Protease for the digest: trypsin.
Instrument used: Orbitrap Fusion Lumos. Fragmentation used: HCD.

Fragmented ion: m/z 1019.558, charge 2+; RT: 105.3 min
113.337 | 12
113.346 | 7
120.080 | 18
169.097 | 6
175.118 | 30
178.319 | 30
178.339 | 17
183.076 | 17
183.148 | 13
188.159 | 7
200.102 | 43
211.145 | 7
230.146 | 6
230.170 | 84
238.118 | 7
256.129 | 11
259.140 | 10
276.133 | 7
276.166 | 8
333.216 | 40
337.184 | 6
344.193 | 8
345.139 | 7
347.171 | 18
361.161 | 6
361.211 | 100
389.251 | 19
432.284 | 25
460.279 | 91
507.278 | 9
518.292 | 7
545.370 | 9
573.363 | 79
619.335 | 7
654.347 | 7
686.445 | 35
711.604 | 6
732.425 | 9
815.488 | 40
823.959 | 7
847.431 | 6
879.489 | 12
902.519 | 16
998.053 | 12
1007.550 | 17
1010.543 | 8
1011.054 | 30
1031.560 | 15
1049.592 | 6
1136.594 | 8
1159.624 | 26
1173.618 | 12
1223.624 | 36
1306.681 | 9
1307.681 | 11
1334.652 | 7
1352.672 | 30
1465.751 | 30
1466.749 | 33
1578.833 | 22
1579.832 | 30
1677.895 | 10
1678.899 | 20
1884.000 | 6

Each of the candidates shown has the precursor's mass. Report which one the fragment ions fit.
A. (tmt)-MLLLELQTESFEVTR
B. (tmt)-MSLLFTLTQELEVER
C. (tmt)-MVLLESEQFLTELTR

Result: C, (tmt)-MVLLESEQFLTELTR. Per candidate, the matched b and y ions number 4 for A, 3 for B and 23 for C.

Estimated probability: 99%
Ions assigned: y1 = 175.12, y2 = 276.17, y3 = 389.25, y4 = 518.29, y5 = 619.34, y6 = 732.43, y7 = 879.49, y8 = 1007.55, y9 = 1136.59, y10 = 1223.62, y11 = 1352.67, y12 = 1465.75, y13 = 1578.83, y14 = 1677.90, b1 = 361.21, b2 = 460.28, b3 = 573.36, b4 = 686.45, b5 = 815.49, b6 = 902.52, b7 = 1031.56, b8 = 1159.62, b9 = 1306.68, y2-NH3 = 259.14, y11-H2O = 1334.65, a1 = 333.22, a2 = 432.28, a3 = 545.37, prec-H2O 2+ = 1010.54, prec-NH3 2+ = 1011.05, internal QF = 276.13, internal SEQ = 345.14, F immonium = 120.08, tag ion = 230.17, b9 M+1 = 1307.68, y12 M+1 = 1466.75, y13 M+1 = 1579.83